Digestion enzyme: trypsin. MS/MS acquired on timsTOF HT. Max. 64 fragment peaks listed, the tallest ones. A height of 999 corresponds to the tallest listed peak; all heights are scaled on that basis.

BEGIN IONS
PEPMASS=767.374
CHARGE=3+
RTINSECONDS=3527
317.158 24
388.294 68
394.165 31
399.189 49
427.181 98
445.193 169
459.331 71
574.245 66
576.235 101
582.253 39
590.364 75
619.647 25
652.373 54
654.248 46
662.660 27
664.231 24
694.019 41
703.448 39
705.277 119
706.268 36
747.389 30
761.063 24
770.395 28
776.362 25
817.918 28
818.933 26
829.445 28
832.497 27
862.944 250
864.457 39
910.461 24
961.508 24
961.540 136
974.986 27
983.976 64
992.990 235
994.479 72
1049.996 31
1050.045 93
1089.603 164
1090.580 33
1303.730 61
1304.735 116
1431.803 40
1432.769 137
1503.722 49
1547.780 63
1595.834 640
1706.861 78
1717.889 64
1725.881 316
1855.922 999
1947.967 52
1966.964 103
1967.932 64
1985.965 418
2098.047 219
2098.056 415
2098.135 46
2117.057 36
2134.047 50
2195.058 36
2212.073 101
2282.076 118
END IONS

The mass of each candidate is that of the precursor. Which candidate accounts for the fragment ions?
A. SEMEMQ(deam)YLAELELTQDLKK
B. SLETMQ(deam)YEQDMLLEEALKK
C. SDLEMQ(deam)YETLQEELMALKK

Candidate C: SDLEMQ(deam)YETLQEELMALKK. Matched b and y ion counts: 1 for A, 2 for B and 18 for C.

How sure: 0.99
Identified fragments: y3 = 388.294, y4 = 459.331, y5 = 590.364, y6 = 703.448, y7 = 832.497, y8 = 961.540, y9 = 1089.603, y11 = 1303.730, y11++ = 652.373, y12 = 1432.769, y13 = 1595.834, y14++ = 862.944, y15 = 1855.922, y16++ = 992.990, y17 = 2098.047, b4 = 445.193, b5 = 576.235, b6 = 705.277, y14-H2O = 1706.861, y16-H2O = 1966.964, y16-NH3 = 1967.932, y16-H2O++ = 983.976, y18-H2O = 2195.058, b4-H2O = 427.181, internal-YET = 394.165